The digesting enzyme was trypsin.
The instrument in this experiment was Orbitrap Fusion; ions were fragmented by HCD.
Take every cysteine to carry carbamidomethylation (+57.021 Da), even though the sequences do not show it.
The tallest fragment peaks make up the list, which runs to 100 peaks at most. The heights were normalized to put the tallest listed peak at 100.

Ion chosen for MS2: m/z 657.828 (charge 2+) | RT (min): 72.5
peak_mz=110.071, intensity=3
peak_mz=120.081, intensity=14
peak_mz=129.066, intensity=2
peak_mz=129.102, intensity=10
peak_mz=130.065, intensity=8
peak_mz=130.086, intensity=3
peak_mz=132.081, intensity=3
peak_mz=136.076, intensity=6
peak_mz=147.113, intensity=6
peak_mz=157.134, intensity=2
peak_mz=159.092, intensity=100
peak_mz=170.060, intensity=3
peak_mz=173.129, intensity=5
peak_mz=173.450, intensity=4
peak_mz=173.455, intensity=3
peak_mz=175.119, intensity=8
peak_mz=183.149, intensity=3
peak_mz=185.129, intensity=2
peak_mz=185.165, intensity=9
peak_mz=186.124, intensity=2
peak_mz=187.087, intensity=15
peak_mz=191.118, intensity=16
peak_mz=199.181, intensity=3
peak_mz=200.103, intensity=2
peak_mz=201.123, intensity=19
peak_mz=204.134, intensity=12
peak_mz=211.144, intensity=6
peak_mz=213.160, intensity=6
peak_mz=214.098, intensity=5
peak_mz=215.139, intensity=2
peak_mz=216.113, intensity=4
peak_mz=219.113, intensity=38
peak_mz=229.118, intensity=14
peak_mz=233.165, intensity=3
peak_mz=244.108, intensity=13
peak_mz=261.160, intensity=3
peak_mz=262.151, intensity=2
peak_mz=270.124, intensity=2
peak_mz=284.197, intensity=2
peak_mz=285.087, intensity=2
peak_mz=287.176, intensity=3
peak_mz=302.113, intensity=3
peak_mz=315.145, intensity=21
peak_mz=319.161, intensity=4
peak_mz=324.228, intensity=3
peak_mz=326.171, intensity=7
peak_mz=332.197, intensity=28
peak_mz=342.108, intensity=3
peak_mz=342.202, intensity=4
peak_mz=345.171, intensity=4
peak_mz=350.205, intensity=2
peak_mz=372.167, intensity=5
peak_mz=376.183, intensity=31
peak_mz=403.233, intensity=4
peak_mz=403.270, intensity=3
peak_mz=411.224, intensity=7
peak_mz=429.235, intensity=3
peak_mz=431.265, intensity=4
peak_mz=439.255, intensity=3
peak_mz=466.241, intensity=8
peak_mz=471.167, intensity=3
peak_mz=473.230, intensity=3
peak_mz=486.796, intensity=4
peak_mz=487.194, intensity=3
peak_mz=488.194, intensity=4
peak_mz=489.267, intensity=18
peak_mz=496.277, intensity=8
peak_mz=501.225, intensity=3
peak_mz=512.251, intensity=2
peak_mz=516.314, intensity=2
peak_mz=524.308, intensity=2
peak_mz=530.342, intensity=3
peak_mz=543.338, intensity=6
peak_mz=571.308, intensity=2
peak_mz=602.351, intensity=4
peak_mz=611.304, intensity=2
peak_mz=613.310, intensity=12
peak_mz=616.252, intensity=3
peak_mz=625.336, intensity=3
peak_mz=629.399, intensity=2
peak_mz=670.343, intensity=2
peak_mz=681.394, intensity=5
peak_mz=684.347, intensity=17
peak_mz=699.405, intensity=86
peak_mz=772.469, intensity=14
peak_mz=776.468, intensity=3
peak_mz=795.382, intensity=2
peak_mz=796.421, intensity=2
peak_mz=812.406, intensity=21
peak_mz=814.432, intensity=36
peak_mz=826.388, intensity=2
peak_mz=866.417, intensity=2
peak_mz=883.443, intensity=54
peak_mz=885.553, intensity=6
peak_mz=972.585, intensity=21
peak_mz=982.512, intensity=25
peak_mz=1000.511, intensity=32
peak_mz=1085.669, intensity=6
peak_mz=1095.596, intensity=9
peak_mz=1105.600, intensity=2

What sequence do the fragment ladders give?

Precursor neutral mass is 1313.641 Da (m/z 657.828, charge state 2+).

We read the y series from the C-terminus, starting from water plus a proton (19.018):
y1 147.113: +128.095 = K
y2 204.134: +57.021 = G
y3 319.161: +115.027 = D
y4 376.183: +57.022 = G
y5 489.267: +113.084 = L/I
y6 602.351: +113.084 = L/I
y7 699.405: +97.054 = P
y8 814.432: +115.027 = D
y9 1000.511: +186.079 = W
Spacing between the final y ion and MH+: 314.14 = possibly Q + W

b series, N-terminal end first, starting from the mass of a proton (1.007):
b(n) 129.066: +128.059 = possibly Q, or A + G
b(n) 315.145: +186.079 = W
b(n) 501.225: +186.080 = W
b(n) 616.252: +115.027 = D
b(n) 826.388: +210.136 = possibly L/I + P

That gives {128.059}WWDPLLGDGK; these steps do not settle the rest. Each L may be isoleucine.

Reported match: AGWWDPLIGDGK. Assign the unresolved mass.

- AG: calculated 128.059, observed 128.059
The whole peptide comes to 1313.640 Da, against 1313.641 measured.

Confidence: 99%
Annotation: 147.113 [y1] | 204.134 [y2] | 319.161 [y3] | 376.183 [y4] | 489.267 [y5] | 602.351 [y6] | 699.405 [y7] | 350.205 [y7^2] | 814.432 [y8] | 1000.511 [y9] | 129.066 [b2] | 315.145 [b3] | 501.225 [b4] | 616.252 [b5] | 826.388 [b7] | 129.102 [y1-H2O] | 130.086 [y1-NH3] | 186.124 [y2-H2O] | 681.394 [y7-H2O] | 796.421 [y8-H2O] | 613.310 [y11-H2O^2] | 473.230 [a4] | 183.149 [internal-PL-CO] | 211.144 [internal-PL] | 216.113 [internal-GW-CO] | 244.108 [internal-GW] | 284.197 [internal-LIG] | 302.113 [internal-WD] | 324.228 [internal-PLI] | 326.171 [internal-DPL] | 439.255 [internal-DPLI] | 488.194 [internal-WWD] | 496.277 [internal-PLIGD] | 512.251 [internal-WDPL] | 159.092 [imm W]
Further peaks fit a co-eluting peptide: AFLVAQAFGFSR, 2+, precursor 657.35. Ions: 175.119 [y1] | 219.113 [b2] | 262.151 [y2] | 332.197 [b3] | 431.265 [b4] | 466.241 [y4] | 684.347 [y6] | 812.406 [y7] | 883.443 [y8] | 982.512 [y9] | 1095.596 [y10]